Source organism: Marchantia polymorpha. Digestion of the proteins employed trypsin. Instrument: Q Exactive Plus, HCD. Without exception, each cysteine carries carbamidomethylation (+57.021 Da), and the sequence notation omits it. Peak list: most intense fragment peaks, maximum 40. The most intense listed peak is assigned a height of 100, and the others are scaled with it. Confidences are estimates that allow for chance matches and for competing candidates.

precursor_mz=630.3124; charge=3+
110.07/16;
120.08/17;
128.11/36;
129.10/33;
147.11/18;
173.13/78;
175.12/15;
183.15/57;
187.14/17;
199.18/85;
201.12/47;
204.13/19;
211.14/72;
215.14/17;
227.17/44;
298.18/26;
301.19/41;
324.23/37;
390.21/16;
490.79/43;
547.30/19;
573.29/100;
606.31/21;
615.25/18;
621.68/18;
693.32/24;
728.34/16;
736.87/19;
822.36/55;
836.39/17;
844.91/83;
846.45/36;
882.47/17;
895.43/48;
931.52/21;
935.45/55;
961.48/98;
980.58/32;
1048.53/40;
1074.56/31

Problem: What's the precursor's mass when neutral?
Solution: Neutral mass = 3 × (m/z − 1.00728) = 1887.915 Da.

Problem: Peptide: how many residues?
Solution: 16 residues.

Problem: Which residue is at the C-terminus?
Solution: That is arginine (R).

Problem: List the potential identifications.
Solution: VTSEFNHIN(+0.98)GLELVCR
Probability correct: 99%

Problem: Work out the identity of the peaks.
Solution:
y1	175.12
y4	547.30
y7	846.45
y8	961.48
y9	1074.56
y10(2+)	606.31
y12(2+)	736.87
y14(2+)	844.91
y15(2+)	895.43
b2	201.12
y14-NH3(2+)	836.39
a2	173.13
imm H	110.07
imm F	120.08

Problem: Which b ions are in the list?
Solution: b2.

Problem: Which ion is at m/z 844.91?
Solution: You are looking at y14(2+) at m/z 844.91, which corresponds to the last 14 residues (SEFNHINGLELVCR), charge 2+.